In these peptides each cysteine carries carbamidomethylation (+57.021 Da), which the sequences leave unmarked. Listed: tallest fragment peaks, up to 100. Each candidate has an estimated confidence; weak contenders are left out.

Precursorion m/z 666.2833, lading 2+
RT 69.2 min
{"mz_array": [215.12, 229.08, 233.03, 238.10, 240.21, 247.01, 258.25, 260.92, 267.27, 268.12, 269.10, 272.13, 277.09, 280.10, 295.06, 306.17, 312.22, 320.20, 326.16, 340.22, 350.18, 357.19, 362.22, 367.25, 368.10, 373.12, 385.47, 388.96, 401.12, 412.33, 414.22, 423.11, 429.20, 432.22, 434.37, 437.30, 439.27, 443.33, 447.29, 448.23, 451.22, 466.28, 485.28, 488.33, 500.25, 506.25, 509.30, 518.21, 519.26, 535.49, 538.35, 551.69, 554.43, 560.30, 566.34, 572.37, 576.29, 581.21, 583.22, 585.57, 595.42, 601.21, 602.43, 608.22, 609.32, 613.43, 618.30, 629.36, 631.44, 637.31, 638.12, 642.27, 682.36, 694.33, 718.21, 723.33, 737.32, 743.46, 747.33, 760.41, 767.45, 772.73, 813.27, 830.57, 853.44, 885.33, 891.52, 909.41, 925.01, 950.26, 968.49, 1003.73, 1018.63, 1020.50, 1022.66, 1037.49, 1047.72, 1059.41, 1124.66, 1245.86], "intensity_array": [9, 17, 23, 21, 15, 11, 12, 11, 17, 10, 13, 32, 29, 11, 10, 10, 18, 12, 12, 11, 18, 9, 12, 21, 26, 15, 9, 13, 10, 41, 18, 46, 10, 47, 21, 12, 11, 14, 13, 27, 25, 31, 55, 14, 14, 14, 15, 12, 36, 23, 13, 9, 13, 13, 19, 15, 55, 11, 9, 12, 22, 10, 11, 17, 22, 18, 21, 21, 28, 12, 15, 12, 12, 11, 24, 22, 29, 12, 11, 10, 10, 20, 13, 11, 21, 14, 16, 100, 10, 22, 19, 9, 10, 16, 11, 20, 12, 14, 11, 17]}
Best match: YMQGEFGSCPR
Match probability: 99%
Elemental formula: C56H82N16O18S2
Calculated monoisotopic mass: 1330.5434 Da
Mass error: +6.5 ppm
Share of listed intensity explained: 25%
Backbone bonds with an ion: 7 of 10
Order not fixed by the main ion series: Y1-M2, G4-E5, P10-R11
What each peak is:
- y2, 272.13
- b2-H2O, 277.09
- b2, 295.06
- y6²⁺, 362.22
- y3-H2O, 414.22
- b3, 423.11
- y3, 432.22
- y4, 519.26
- y5, 576.29
- b5, 609.32
- y6, 723.33
- b7, 813.27
- y8, 909.41
- y9, 1037.49

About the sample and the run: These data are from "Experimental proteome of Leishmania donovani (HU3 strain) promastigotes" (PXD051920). Sampled organism(s): Leishmania donovani. Experimental condition: strain: HU3; material: promastigote cells; time: mid-logarithmic growth phase; medium: RPMI with 10% fetal bovine serum and hemin. Digestion was done with trypsin. Mass spectrometer used: LTQ Orbitrap Velos. Fragment masses are of low resolution, good to about 0.5 m/z.